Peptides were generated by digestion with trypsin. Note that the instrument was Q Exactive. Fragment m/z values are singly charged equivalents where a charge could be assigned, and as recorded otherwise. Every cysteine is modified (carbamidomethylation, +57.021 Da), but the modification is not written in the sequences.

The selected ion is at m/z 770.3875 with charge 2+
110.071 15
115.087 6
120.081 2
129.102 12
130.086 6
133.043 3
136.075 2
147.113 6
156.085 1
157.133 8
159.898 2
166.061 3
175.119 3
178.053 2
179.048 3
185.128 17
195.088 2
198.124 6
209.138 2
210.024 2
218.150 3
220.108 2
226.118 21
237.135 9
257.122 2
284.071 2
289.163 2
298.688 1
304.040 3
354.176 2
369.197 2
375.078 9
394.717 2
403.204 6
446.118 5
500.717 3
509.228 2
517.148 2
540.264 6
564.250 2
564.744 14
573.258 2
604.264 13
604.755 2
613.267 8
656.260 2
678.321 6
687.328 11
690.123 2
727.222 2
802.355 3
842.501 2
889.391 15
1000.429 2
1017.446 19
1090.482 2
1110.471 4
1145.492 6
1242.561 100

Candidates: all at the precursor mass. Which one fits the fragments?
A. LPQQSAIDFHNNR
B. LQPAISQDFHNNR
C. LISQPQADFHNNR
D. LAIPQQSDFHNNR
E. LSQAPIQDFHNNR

LAIPQQSDFHNNR, listed as D. Number of matched b and y ions: 6 for A, 8 for B, 6 for C, 14 for D and 6 for E.

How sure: 0.99
Peak assignments:
immonium H: 110.071
immonium F: 120.081
a2: 157.133
y1: 175.119
b2: 185.128
PQ-CO internal: 198.124
PQ internal: 226.118
QQ internal: 257.122
y2: 289.163
PQQ internal: 354.176
y3: 403.204
y8-NH3(2+): 500.717
y8(2+): 509.228
y4: 540.264
y9-H2O(2+): 564.250
y9-NH3(2+): 564.744
y9(2+): 573.258
y10-NH3(2+): 613.267
y11(2+): 678.321
y5: 687.328
y6: 802.355
y7: 889.391
y8-NH3: 1000.429
y8: 1017.446
y9: 1145.492
y10: 1242.561